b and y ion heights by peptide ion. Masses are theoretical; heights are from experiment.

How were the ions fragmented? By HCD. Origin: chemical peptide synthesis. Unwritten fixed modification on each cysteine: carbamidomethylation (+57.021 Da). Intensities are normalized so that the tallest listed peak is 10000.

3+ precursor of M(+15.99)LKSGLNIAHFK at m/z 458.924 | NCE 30
986.542 [400] y9+
944.523 [400] b9+
899.510 [300] y8+
760.402 [4399] b7+
729.404 [4500] y6+
646.359 [4800] b6+
615.361 [4600] y5+
541.295 [200] b10++
533.275 [9302] b5+
502.277 [10000] y4+
493.775 [200] y9++
476.254 [400] b4+
431.240 [4099] y3+
421.748 [200] y7++
389.222 [500] b3+
380.705 [400] b7++
365.206 [700] y6++
308.184 [1000] y5++
294.181 [3401] y2+
261.127 [600] b2+
251.642 [600] y4++
216.124 [500] y3++
195.114 [100] b3++
147.113 [1500] y1+

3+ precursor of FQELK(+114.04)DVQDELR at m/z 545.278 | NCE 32
1229.648 [200] y9+
1116.564 [1000] y8+
974.494 [400] b7+
875.426 [3601] b6+
874.427 [6602] y7+
760.399 [1700] b5+
759.400 [3601] y6+
679.849 [300] y10++
660.331 [10000] y5+
615.328 [1600] y9++
558.786 [2200] y8++
532.273 [7500] y4+
518.261 [1000] b4+
438.217 [300] b6++
417.246 [2700] y3+
405.177 [2000] b3+
330.669 [300] y5++
288.203 [2800] y2+
276.134 [4399] b2+
175.119 [1400] y1+

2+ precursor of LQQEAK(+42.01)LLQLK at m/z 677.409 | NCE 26
1207.704 [200] b10+
1112.667 [10000] y9+
1094.620 [700] b9+
984.609 [3899] y8+
966.562 [800] b8+
855.566 [3301] y7+
853.478 [800] b7+
784.529 [2100] y6+
740.394 [600] b6+
620.867 [1100] y10++
614.424 [2300] y5+
570.288 [400] b5+
556.837 [2100] y9++
501.340 [2100] y4+
499.251 [700] b4+
428.287 [100] y7++
388.255 [1801] y3+
370.208 [1100] b3+
260.197 [1300] y2+
242.150 [6099] b2+
147.113 [800] y1+

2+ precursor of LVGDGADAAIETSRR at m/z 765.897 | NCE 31
1356.675 [200] b14+
1318.635 [200] y13+
1146.586 [200] y11+
903.501 [1000] y8+
832.464 [200] y7+
770.368 [200] b9+
761.426 [200] y6+
709.355 [700] y14++
659.821 [1300] y13++
648.342 [200] y5+
631.310 [700] y12++
628.294 [700] b7+
573.797 [10000] y11++
519.300 [700] y4+
509.767 [300] y9++
452.254 [4700] y8++
385.208 [100] b4+
213.160 [500] b2+
175.119 [900] y1+

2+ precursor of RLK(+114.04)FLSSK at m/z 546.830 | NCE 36
946.547 [3101] b7+
859.515 [5801] b6+
772.483 [5098] b5+
659.399 [4900] b4+
512.330 [1500] b3+
434.261 [1000] y4+
321.177 [3601] y3+
234.145 [7900] y2+
147.113 [10000] y1+

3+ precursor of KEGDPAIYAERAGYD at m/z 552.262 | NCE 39
1057.495 [600] y9+
944.411 [6099] y8+
874.430 [300] b8+
781.348 [7900] y7+
761.370 [100] b14++
711.367 [3501] b7+
710.310 [3601] y6+
679.839 [200] b13++
615.809 [100] b11++
598.283 [10000] b6+
581.268 [2300] y5+
527.246 [1000] b5+
430.193 [7598] b4+
425.167 [300] y4+
315.166 [700] b3+
297.108 [900] y2+
264.127 [400] b5++
258.145 [800] b2+
134.045 [1899] y1+

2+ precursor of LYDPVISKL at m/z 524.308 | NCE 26
934.524 [2500] y8+
788.419 [200] b7+
771.461 [10000] y7+
701.387 [500] b6+
656.434 [7998] y6+
588.303 [500] b5+
559.381 [400] y5+
489.234 [100] b4+
467.766 [100] y8++
460.313 [900] y4+
392.182 [3701] b3+
386.234 [800] y7++
347.229 [1300] y3+
328.721 [900] y6++
277.155 [3501] b2+
260.197 [400] y2+
132.102 [200] y1+

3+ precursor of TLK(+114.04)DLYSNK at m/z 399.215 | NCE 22
739.362 [1899] y6+
685.388 [1300] b5+
624.335 [1400] y5+
572.304 [1200] b4+
547.796 [1200] y8++
511.251 [10000] y4+
491.254 [6001] y7++
468.245 [100] b7++
457.277 [500] b3+
424.729 [100] b6++
370.185 [100] y6++
348.188 [6699] y3+
343.198 [400] b5++
312.671 [300] y5++
286.656 [600] b4++
261.156 [1200] y2+
256.129 [1300] y4++
229.142 [700] b3++
215.139 [2600] b2+
174.598 [100] y3++
147.113 [800] y1+

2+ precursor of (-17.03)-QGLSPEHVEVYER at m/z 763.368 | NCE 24
1351.616 [700] b12+
1157.559 [2700] y9+
1060.506 [1100] y8+
1059.510 [1200] b10+
960.442 [900] b9+
931.463 [2600] y7+
831.400 [1700] b8+
794.404 [2600] y6+
732.331 [2100] b7+
695.336 [3701] y5+
622.799 [1899] y10++
595.272 [300] b6+
579.283 [10000] y9++
566.293 [900] y4+
467.225 [1200] y3+
466.230 [1899] b5+
369.177 [700] b4+
304.162 [500] y2+
175.119 [1300] y1+

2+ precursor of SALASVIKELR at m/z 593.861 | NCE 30
1028.646 [2000] y9+
915.562 [8101] y8+
899.520 [1100] b9+
844.525 [10000] y7+
757.493 [3401] y6+
658.425 [6299] y5+
550.345 [1700] y10++
545.341 [3201] y4+
529.298 [400] b6+
514.827 [8799] y9++
458.285 [4399] y8++
430.230 [400] b5+
422.766 [2600] y7++
417.246 [1100] y3+
343.198 [2300] b4+
288.203 [3701] y2+
272.160 [6499] b3+
175.119 [1100] y1+
159.076 [2500] b2+